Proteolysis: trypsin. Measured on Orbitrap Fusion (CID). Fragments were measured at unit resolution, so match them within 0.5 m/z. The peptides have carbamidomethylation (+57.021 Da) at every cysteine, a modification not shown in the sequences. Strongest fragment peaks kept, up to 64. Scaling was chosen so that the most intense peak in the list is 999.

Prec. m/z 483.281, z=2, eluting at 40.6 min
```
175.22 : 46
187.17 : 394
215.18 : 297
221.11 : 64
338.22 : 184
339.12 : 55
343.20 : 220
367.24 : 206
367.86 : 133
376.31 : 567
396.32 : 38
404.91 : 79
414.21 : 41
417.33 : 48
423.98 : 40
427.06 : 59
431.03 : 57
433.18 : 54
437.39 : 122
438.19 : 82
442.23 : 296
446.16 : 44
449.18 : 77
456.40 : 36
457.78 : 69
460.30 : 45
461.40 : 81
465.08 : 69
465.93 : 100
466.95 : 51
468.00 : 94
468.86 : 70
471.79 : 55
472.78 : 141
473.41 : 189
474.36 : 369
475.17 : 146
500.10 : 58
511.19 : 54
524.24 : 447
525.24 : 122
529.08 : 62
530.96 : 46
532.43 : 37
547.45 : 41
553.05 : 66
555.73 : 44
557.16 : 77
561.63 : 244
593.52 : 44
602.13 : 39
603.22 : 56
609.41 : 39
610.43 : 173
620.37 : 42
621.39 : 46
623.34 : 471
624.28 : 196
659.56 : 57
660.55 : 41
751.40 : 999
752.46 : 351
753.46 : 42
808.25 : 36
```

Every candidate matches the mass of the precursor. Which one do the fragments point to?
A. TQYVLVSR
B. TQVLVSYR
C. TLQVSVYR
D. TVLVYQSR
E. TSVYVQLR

C (TLQVSVYR).

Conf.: firm, 99%
Fragment annotation: [(751.40, "y6"), (376.31, "y6++"), (623.34, "y5"), (524.24, "y4"), (187.17, "a2"), (474.36, "prec-H2O++"), (752.46, "y6 M+1"), (215.18, "b2"), (442.23, "b4"), (343.20, "b3"), (367.24, "y6-H2O++"), (624.28, "y5 M+1"), (338.22, "y2"), (610.43, "b6-H2O"), (525.24, "y4 M+1"), (437.39, "y3"), (511.19, "b5-H2O"), (175.22, "y1")]